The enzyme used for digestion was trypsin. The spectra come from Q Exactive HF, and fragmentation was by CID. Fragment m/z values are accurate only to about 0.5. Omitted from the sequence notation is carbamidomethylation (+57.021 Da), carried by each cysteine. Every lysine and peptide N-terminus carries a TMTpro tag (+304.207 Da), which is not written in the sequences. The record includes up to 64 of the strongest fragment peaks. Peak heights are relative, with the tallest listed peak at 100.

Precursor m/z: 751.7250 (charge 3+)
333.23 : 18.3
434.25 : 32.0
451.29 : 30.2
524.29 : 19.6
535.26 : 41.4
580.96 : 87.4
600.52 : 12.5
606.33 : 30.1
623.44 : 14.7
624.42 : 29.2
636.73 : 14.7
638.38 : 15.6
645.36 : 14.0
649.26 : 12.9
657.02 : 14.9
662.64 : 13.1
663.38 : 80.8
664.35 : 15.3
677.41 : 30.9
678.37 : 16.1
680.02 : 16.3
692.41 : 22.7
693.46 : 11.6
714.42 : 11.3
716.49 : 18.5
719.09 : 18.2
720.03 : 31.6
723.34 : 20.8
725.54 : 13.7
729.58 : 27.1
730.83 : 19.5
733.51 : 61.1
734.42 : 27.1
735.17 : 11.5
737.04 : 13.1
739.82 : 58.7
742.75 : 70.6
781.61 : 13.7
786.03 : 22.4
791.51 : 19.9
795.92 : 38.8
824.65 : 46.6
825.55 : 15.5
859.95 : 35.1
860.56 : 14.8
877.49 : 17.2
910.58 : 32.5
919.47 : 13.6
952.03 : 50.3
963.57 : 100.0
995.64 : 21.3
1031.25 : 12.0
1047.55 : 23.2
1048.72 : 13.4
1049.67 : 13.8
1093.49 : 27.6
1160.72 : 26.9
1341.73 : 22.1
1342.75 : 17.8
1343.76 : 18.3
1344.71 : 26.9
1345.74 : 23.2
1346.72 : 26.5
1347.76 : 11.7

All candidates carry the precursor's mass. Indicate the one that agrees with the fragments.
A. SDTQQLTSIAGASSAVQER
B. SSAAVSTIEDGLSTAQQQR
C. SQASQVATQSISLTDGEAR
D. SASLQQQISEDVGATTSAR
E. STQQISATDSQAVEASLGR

D

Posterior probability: 99%
Peak labels:
- b8^2, 580.96
- y7 or b4, 663.38
- b16-H2O^2, 952.03
- b13^2, 824.65
- y5, 535.26
- y15^2 or b12^2, 795.92
- b14^2, 859.95
- b15^2, 910.58
- y4, 434.25
- y6, 606.33
- b9^2, 624.42
- y11, 1093.49
- b8, 1160.72
- b7, 1047.55
- b17-H2O^2, 995.64
- b5, 791.51
- y3, 333.23
- y9, 877.49
- b10-H2O^2, 680.02
- b4-H2O or y7-H2O, 645.36
- b6, 919.47
- b7 iso1, 1048.72
- b18-H2O^2, 1031.25